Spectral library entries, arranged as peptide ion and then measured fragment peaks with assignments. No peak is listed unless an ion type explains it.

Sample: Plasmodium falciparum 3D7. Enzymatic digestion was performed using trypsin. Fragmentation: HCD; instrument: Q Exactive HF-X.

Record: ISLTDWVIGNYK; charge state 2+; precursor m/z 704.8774
1) 129.103 = 360 <y1-H2O>
2) 136.076 = 518 <imm(Y)>
3) 159.092 = 999 <imm(W)>
4) 201.124 = 103 <b2>
5) 481.240 = 108 <y4>
6) 594.325 = 132 <y5>
7) 693.394 = 63 <y6>
8) 879.472 = 67 <y7>
9) 994.507 = 76 <y8>
10) 1095.539 = 74 <y9>
11) 1208.623 = 30 <y10>
12) 1295.650 = 51 <y11>
Match confidence: confident

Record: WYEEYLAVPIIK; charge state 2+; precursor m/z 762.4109
1) 129.103 = 158 <y1-H2O>
2) 136.076 = 203 <imm(Y)>
3) 159.092 = 752 <imm(W)>
4) 211.145 = 200 <PI internal>
5) 260.198 = 222 <y2>
6) 293.114 = 85 <YE internal>
7) 322.157 = 553 <a2>
8) 350.152 = 163 <b2>
9) 422.157 = 102 <YEE internal>
10) 470.336 = 999 <y4>
11) 479.194 = 89 <b3>
12) 569.405 = 131 <y5>
13) 640.443 = 233 <y6>
14) 753.520 = 176 <y7>
15) 916.582 = 134 <y8>
16) 1045.622 = 98 <y9>
17) 1174.683 = 198 <y10>
Match confidence: confident

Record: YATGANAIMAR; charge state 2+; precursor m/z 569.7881
1) 86.097 = 766 <imm(L/I)>
2) 87.056 = 59 <imm(N)>
3) 136.076 = 999 <imm(Y)>
4) 175.119 = 291 <y1>
5) 207.113 = 350 <a2>
6) 235.108 = 218 <b2>
7) 377.197 = 76 <y3>
8) 490.279 = 113 <y4>
9) 561.314 = 118 <y5>
10) 675.361 = 154 <y6>
11) 746.385 = 260 <y7>
12) 803.420 = 191 <y8>
13) 904.470 = 266 <y9>
14) 975.497 = 66 <y10>
Match confidence: confident

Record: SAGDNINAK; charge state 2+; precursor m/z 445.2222
1) 84.082 = 155 <imm(K-NH3)>
2) 86.097 = 126 <imm(L/I)>
3) 87.056 = 110 <imm(N)>
4) 129.103 = 323 <y1-H2O>
5) 131.082 = 999 <a2>
6) 147.113 = 96 <y1>
7) 159.077 = 460 <b2>
8) 218.150 = 76 <y2>
9) 332.195 = 138 <y3>
10) 559.322 = 113 <y5>
11) 731.369 = 330 <y7>
Match confidence: confident